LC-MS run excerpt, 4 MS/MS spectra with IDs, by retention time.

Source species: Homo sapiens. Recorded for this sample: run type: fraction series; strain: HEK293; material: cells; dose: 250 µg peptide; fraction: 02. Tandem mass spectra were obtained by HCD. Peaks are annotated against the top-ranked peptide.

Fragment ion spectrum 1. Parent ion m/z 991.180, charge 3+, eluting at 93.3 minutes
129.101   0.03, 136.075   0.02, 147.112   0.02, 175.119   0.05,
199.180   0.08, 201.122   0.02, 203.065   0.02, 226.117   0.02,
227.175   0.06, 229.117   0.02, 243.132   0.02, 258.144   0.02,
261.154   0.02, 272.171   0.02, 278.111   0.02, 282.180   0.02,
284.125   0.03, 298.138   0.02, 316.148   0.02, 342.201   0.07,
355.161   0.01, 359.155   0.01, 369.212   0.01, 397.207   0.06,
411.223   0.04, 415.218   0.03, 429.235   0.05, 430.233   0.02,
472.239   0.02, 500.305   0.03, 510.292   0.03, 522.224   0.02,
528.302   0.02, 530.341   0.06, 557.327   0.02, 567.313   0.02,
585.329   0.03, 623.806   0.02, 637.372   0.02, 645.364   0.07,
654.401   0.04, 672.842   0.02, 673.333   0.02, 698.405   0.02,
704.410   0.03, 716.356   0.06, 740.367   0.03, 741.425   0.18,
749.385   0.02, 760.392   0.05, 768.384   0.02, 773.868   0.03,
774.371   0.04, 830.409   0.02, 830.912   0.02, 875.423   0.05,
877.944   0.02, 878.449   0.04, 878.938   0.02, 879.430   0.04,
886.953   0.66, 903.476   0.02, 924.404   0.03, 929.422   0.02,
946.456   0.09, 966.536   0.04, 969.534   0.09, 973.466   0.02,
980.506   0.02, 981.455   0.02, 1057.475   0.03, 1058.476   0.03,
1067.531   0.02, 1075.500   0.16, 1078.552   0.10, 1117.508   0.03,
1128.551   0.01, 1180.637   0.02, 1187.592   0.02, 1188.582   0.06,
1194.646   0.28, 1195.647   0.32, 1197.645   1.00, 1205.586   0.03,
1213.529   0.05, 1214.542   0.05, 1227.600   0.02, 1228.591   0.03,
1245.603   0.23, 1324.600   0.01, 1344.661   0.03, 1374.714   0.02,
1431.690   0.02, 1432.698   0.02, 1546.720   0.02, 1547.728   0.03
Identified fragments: y1 147.112 | y2 261.154 | y4 530.341 | y5 645.364 | y6 760.392 | y7 875.423 | y8 946.456 | y9 1075.500 | y10 1188.582 | y11 1245.603 | y12 1344.661 | y12++ 672.842 | y13 1431.690 | y13++ 716.356 | y14 1546.720 | y14++ 773.868 | y15++ 830.409 | y16++ 886.953 | y1-H2O 129.101 | y8-NH3 929.422 | y9-H2O 1057.475 | y9-NH3 1058.476 | y11-H2O 1227.600 | y11-NH3 1228.591 | y16-H2O++ 877.944 | y16-NH3++ 878.449 | b13-H2O++ 704.410 | int LDS-H2O 298.138 | int LDS 316.148 | int ILD 342.201 | int SSPS 359.155 | int LDSV 415.218 | int ILDS 429.235 | y14++ M+1 774.371 | y15++ M+1 830.912 | y13 M+1 1432.698 | y14 M+1 1547.728
Likeliest peptide: (+43.01)-NSSPSAKDIKKILDSVGIEADDDRLNK
Probability correct: 0.99
Mods: carbamylation on the N-terminus; Bonds covered: 15 of 26

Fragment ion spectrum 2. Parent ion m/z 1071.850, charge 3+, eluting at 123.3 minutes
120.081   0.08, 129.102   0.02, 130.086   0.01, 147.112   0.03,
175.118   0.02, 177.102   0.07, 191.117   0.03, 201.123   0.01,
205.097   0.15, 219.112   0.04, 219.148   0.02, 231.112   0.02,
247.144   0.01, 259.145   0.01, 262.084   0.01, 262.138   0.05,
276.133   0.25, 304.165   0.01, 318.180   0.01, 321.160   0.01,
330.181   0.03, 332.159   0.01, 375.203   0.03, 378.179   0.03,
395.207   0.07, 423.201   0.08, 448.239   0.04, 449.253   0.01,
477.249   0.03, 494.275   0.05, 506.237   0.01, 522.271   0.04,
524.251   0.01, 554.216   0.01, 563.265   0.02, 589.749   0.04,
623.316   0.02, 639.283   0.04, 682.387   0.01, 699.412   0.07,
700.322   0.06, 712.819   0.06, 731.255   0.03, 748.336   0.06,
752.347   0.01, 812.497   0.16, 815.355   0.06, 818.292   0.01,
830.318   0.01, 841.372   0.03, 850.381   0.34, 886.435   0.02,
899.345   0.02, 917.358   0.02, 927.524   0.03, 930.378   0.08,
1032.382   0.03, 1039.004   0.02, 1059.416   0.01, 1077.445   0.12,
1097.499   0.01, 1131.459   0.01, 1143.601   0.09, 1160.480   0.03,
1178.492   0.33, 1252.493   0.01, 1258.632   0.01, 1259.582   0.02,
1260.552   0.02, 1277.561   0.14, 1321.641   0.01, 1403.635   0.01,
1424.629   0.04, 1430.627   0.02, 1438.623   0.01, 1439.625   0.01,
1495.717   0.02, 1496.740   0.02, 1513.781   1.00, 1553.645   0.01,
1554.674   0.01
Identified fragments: y1 147.112 | y2 262.138 | y4 448.239 | y5 563.265 | y6 700.322 | y7 815.355 | y8 930.378 | y9 1077.445 | y10 1178.492 | y10++ 589.749 | y11 1277.561 | y11++ 639.283 | y12 1424.629 | y12++ 712.819 | y13++ 748.336 | y15++ 850.381 | y1-H2O 129.102 | y1-NH3 130.086 | y10-H2O 1160.480 | y15-H2O++ 841.372 | int GFA 276.133 | int AFV 318.180 | int GFAF 423.201 | Imm-F 120.081
Likeliest peptide: (+42.01)-IEIMTDRGSGKKRGFAFVTFDDHDSVDK
Probability correct: 0.90
Mods: acetylation on the N-terminus; Bonds covered: 13 of 27

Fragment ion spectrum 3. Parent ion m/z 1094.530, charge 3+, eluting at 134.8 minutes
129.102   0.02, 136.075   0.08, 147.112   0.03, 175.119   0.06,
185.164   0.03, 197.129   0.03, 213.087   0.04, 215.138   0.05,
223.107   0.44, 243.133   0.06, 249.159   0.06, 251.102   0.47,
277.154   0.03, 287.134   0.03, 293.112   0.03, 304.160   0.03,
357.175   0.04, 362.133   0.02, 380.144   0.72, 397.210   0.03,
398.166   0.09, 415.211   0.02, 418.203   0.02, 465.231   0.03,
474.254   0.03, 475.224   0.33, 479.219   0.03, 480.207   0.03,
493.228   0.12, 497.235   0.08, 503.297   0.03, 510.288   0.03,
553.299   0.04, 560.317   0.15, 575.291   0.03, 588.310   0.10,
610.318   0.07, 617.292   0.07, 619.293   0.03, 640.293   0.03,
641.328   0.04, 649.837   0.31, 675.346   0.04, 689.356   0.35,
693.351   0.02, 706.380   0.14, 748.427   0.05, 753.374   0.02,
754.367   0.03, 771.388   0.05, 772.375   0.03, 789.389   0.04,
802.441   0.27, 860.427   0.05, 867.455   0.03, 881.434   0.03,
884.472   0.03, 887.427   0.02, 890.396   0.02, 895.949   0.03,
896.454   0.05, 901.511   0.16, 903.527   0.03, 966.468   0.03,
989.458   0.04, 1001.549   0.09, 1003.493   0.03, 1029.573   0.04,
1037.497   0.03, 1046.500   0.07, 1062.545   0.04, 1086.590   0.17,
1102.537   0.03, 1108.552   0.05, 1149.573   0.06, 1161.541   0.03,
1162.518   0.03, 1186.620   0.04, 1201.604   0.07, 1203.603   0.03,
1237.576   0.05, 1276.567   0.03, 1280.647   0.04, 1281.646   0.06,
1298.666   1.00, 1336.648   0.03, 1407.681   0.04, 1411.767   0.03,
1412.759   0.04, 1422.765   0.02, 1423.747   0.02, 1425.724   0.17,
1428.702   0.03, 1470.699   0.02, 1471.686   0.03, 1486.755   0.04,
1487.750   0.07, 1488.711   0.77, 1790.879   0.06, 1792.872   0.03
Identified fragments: y1 175.119 | y2 304.160 | y3 418.203 | y4 475.224 | y5 588.310 | y6 689.356 | y7 802.441 | y8 901.511 | y9 1029.573 | y10 1086.590 | y11 1201.604 | y12 1298.666 | y12++ 649.837 | y13 1411.767 | y13++ 706.380 | y16 1790.879 | y16++ 895.949 | y2-NH3 287.134 | y12-H2O 1280.647 | y12-NH3 1281.646 | y12-NH3++ 641.328 | y16-NH3++ 887.427 | int SYE-H2O 362.133 | int SYE 380.144 | int PDGQ 398.166 | int SYEL 493.228 | int PDGQV 497.235 | int PDGQVI 610.318 | Imm-Y 136.075 | y16++ M+1 896.454 | y13 M+1 1412.759
Likeliest peptide: (+42.01)-QEMATVASSSSLEKSYELPDGQVITIGNER
Probability correct: 0.90
Mods: acetylation on the N-terminus; Bonds covered: 14 of 29

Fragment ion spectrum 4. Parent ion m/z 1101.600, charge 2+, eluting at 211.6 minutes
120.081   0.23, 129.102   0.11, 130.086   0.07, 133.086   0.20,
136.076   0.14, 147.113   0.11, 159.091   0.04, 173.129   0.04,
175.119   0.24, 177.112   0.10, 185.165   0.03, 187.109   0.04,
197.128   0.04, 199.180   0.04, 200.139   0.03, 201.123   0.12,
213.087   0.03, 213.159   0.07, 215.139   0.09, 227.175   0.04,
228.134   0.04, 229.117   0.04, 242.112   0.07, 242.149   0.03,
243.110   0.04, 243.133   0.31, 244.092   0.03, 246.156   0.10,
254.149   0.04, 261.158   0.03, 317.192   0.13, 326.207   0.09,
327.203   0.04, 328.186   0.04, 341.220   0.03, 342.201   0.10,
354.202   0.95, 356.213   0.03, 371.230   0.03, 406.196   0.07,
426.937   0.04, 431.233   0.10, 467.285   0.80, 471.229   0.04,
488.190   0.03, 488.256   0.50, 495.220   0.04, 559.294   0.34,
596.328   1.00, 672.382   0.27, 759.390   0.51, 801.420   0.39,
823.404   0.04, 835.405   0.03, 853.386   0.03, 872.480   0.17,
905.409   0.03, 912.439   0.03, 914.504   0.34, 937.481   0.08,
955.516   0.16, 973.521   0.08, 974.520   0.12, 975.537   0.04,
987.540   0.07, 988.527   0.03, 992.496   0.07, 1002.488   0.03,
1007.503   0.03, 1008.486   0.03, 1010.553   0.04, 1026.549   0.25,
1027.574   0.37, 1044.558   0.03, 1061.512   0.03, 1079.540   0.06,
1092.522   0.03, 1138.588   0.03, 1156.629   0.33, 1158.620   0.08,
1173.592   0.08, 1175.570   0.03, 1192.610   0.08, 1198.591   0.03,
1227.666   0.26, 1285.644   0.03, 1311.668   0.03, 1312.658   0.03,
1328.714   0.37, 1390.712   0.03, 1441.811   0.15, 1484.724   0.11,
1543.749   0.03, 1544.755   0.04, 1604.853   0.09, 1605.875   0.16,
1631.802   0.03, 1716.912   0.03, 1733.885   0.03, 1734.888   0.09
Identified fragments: y1 175.119 | y2 246.156 | y3 317.192 | y4 431.233 | y5 488.256 | y6 559.294 | y7 672.382 | y8 801.420 | y9 914.504 | y11 1156.629 | y12 1227.666 | y13 1328.714 | y14 1441.811 | y15 1604.853 | y16 1733.885 | y18++ 973.521 | y20++ 1044.558 | y5-NH3 471.229 | y10-NH3 1010.553 | int AAV 242.149 | int AGN 243.110 | int VLE 342.201 | int LEY 406.196 | Imm-Y 136.076 | y16 M+1 1734.888
Likeliest peptide: LAAVLEYLTAEILELAGNAAR picked at isotope +1
Probability correct: 0.90
Mods: none; Bonds covered: 17 of 20